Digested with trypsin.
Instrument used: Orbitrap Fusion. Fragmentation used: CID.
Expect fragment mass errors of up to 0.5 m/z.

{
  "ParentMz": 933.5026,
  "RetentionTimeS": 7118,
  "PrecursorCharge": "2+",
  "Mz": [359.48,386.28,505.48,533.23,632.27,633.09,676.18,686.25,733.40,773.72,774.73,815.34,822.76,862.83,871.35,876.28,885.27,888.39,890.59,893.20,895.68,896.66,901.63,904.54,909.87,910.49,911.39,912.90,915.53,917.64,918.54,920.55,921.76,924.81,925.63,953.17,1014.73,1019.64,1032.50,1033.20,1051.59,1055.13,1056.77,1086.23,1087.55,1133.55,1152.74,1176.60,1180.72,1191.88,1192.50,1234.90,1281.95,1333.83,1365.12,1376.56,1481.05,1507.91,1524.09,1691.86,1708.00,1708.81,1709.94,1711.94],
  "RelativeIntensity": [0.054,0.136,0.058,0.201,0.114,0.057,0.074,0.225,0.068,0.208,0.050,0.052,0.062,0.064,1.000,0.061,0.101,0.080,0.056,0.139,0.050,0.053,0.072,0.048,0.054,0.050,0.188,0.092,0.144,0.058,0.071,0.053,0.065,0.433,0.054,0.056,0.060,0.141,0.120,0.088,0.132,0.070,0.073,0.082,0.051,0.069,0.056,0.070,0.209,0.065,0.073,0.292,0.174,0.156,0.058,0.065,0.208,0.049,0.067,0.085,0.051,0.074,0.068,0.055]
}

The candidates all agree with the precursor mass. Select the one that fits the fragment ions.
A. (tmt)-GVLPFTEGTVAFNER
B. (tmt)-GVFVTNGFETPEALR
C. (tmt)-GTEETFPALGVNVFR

B

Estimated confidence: almost certain, 99%
Ion assignments: 359.48 [y3], 386.28 [b2], 505.48 [a3], 533.23 [b3], 632.27 [b4], 633.09 [b4 iso1], 686.25 [y6], 733.40 [b5], 815.34 [y7], 904.54 [b7], 924.81 [precursor-H2O^2+], 1019.64 [y9], 1051.59 [b8], 1133.55 [y10], 1152.74 [a9], 1180.72 [b9], 1234.90 [y11], 1281.95 [b10], 1333.83 [y12], 1481.05 [y13], 1507.91 [b12], 1691.86 [b14]